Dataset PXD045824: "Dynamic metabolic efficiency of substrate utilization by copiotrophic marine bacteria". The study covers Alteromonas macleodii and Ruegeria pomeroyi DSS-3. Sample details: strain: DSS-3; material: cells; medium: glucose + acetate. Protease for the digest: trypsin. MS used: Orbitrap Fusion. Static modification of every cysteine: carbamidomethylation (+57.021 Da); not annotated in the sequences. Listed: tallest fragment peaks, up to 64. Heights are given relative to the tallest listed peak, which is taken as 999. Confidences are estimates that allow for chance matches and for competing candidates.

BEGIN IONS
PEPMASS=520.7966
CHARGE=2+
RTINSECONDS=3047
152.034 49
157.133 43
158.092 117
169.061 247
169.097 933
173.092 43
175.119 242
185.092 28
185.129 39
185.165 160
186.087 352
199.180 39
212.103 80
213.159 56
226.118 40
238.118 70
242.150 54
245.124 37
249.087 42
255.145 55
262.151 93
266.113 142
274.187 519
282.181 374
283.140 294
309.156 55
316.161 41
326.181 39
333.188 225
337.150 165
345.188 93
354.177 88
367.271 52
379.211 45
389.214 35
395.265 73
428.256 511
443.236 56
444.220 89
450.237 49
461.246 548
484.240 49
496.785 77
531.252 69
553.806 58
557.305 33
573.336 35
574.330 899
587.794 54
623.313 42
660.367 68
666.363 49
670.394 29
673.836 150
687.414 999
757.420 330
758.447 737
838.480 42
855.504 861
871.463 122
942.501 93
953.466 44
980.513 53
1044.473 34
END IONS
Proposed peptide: ANPALLQASR
Estimated confidence: confident, 99%
Close rivals: n/a
Matched intensity: 76%
Bond coverage: 8 of 9
Protein match: Signal recognition particle protein (ffh, Q5LNF9)
Protein positions: 390-399
What each peak is: 175.119 [y1], 262.151 [y2], 333.188 [y3], 461.246 [y4], 574.330 [y5], 687.414 [y6], 758.447 [y7], 855.504 [y8], 428.256 [y8^2], 186.087 [b2], 283.140 [b3], 354.177 [b4], 245.124 [y2-17], 316.161 [y3-17], 443.236 [y4-18], 444.220 [y4-17], 557.305 [y5-17], 670.394 [y6-17], 838.480 [y8-17], 169.061 [b2-17], 266.113 [b3-17], 337.150 [b4-17], 450.237 [b5-17], 158.092 [a2], 255.145 [a3], 326.181 [a4], 157.133 [int(AL-28)], 169.097 [int(PA)], 185.129 [int(AL)], 212.103 [int(NP)], 242.150 [int(LQ)], 282.181 [int(PAL)], 395.265 [int(PALL)]